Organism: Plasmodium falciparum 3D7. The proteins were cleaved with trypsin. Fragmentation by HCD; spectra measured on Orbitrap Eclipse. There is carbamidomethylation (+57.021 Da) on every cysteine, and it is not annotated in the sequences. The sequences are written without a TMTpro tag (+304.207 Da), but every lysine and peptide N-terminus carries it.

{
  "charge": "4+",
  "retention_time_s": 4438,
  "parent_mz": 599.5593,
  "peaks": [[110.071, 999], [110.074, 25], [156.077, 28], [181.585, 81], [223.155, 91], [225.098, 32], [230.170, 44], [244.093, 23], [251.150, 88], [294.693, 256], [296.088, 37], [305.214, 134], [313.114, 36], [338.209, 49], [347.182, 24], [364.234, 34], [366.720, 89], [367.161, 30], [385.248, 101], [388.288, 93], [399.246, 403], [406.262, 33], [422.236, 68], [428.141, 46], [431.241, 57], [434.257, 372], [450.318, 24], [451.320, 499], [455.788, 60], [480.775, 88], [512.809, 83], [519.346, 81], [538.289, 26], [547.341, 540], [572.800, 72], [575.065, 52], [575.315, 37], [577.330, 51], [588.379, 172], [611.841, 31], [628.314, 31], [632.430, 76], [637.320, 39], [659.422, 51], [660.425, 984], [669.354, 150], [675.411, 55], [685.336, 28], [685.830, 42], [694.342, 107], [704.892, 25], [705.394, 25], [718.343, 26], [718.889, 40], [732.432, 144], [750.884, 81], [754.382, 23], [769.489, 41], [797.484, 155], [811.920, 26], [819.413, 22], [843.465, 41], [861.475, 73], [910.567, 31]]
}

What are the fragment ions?
451.320	y1 +K
588.379	y2 +H
294.693	y2^2+
675.411	y3 +S
338.209	y3^2+
732.432	y4 +G
366.720	y4^2+
861.475	y5 +E
431.241	y5^2+
480.775	y6^2+ +V
538.289	y7^2+ +D
434.257	b1 +E
547.341	b2 +I
660.425	b3 +L
797.484	b4 +H
399.246	b4^2+
910.567	b5 +I
455.788	b5^2+
512.809	b6^2+ +N
577.330	b7^2+ +E
718.343	b9^2+ +S(ph)D
843.465	y5-H2O
422.236	y5-H2O^2+
572.800	y8-H3PO4^2+
637.320	y9-H3PO4^2+
694.342	y10-H3PO4^2+
750.884	y11-H3PO4^2+
819.413	y12-H3PO4^2+
611.841	b8-H3PO4^2+
669.354	b9-H3PO4^2+
718.889	b10-H3PO4^2+
811.920	b12-H3PO4^2+
406.262	a1
519.346	a2
632.430	a3
769.489	a4
575.065	prec-H3PO4^4+
223.155	int(LH-CO)
225.098	int(SH)
244.093	int(NE)
251.150	int(LH)
364.234	int(ILH)
110.071	Imm-H
305.214	tag ion
575.315	prec-H3PO4^4+ 13C

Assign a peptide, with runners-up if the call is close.
EILHINES(ph)DVEGSHK (99%)

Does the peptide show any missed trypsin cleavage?
None were missed.

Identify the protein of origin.
RING zinc finger protein, putative (PF3D7_1012000, Q8IJS5), residues 31 to 45.